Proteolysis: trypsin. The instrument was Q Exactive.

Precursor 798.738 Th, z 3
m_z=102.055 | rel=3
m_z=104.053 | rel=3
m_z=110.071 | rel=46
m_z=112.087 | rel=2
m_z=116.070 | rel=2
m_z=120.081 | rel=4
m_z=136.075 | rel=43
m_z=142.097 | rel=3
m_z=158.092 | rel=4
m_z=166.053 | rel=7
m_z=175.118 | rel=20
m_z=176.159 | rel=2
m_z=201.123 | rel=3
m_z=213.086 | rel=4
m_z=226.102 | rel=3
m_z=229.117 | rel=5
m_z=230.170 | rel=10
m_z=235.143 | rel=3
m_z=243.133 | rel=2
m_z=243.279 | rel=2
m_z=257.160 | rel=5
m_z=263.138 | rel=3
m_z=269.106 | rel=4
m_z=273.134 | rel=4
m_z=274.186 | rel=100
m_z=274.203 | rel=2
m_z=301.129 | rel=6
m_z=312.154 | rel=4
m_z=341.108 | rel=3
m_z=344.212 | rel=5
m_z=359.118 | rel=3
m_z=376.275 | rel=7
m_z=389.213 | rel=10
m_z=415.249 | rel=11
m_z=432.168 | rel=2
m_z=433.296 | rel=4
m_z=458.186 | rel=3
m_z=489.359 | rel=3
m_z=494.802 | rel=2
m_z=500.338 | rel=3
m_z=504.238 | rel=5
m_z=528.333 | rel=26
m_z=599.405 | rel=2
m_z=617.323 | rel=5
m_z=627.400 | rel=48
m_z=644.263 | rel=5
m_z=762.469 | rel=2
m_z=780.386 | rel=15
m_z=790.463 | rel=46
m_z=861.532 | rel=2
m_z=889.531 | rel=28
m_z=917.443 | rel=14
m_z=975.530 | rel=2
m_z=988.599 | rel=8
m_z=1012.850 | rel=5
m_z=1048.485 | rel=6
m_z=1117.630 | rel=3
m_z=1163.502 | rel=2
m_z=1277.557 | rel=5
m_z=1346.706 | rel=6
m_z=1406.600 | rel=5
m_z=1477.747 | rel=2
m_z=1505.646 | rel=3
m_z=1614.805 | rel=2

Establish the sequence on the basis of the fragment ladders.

The 3+ precursor at m/z 798.738 corresponds to a neutral mass of 2393.192 Da.

y series, read from the C-terminus, starting from water plus a proton (19.018):
y1 175.118: +156.100 = R
y2 274.186: +99.068 = V
y3 389.213: +115.027 = D
y4 504.238: +115.025 = D
y5 617.323: +113.085 = L/I
y6 780.386: +163.063 = Y
y7 917.443: +137.057 = H
y8 1048.485: +131.042 = M
y9 1163.502: +115.017 = D
y10 1277.557: +114.055 = N
y11 1406.600: +129.043 = E
From the last y ion to the intact peptide (MH+): 987.60 = an open gap

b ions, from the N-terminus, starting at a proton (1.007):
b1 344.212: +343.205 = N with the terminal +229.16
b2 415.249: +71.037 = A
b3 528.333: +113.084 = L/I
b4 627.400: +99.067 = V
b5 790.463: +163.063 = Y
b6 889.531: +99.068 = V
b7 988.599: +99.068 = V
b8 1117.630: +129.031 = E
b10 1346.706: +229.076 = tentatively D + N, order unknown
b11 1477.747: +131.041 = M
b12 1614.805: +137.058 = H

The matching sequence is [TMT6plex]-NALVYVVENDMHYIDDVR, which has a calculated mass of 2393.189 Da. Caveat: nothing in these steps tells L from I.

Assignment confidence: secure
Fragment matches:
- 102.055: immonium E
- 104.053: immonium M
- 110.071: immonium H
- 112.087: immonium R-NH3
- 136.075: immonium Y
- 158.092: y1-NH3
- 175.118: y1
- 201.123: internal VE-CO
- 229.117: internal VE
- 230.170: cleaved tag
- 235.143: internal VY-CO
- 257.160: y2-NH3
- 263.138: internal VY
- 269.106: internal MH
- 273.134: internal HY-CO
- 274.186: y2
- 301.129: internal HY
- 341.108: internal END-H2O
- 344.212: b1
- 359.118: internal END
- 389.213: y3
- 415.249: b2
- 432.168: internal MHY
- 458.186: internal VEND
- 500.338: a3
- 504.238: y4
- 528.333: b3
- 599.405: a4
- 617.323: y5
- 627.400: b4
- 762.469: a5
- 780.386: y6
- 790.463: b5
- 861.532: a6
- 889.531: b6
- 917.443: y7
- 988.599: b7
- 1048.485: y8
- 1117.630: b8
- 1163.502: y9
- 1277.557: y10
- 1346.706: b10
- 1406.600: y11
- 1477.747: b11
- 1614.805: b12